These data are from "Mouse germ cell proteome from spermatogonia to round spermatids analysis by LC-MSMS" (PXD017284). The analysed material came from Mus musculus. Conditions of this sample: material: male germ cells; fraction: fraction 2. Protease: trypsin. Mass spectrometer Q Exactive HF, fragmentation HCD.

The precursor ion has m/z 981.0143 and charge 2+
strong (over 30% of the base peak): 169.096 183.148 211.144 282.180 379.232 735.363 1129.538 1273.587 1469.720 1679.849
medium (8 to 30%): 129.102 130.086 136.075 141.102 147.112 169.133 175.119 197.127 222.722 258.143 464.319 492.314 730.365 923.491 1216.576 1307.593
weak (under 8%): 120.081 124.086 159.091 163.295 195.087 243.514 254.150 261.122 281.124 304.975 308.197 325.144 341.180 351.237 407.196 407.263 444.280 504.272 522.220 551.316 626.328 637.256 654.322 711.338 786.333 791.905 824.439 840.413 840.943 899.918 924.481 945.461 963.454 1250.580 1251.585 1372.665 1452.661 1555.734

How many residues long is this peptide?
A total of 19 residues.

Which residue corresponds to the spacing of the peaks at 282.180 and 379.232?
The separation is 97.052, consistent with proline (P) at residue mass 97.053.

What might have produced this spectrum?
PALPLPVGSPSSQPESLER
Certainty: confident

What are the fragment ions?
  175.119 y1
  504.272 y4
  730.365 y6
  945.461 y8
  1129.538 y10
  1216.576 y11
  1273.587 y12
  1372.665 y13
  1469.720 y14
  735.363 y14 2+
  791.905 y15 2+
  1679.849 y16
  169.096 b2
  282.180 b3
  379.232 b4
  492.314 b5
  840.413 y7-H2O
  923.491 y18-H2O 2+
  141.102 a2
  351.237 a4
  464.319 a5
  169.133 PV-CO internal
  183.148 LP-CO internal
  197.127 PV internal
  211.144 LP internal
  254.150 PVG internal
  308.197 PLP internal
  341.180 PVGS internal
  407.263 PLPV internal
  551.316 PLPVGS internal

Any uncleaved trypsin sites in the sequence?
None were missed.

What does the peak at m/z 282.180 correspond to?
m/z 282.180 = b3; the first 3 residues (PAL), charge 1+.

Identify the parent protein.
2-(3-amino-3-carboxypropyl)histidine synthase subunit 2 (Dph2, Q9CR25), residues 180 to 198.

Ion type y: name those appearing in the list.
y1, y4, y6, y8, y10, y11, y12, y13, y14, y15 and y16.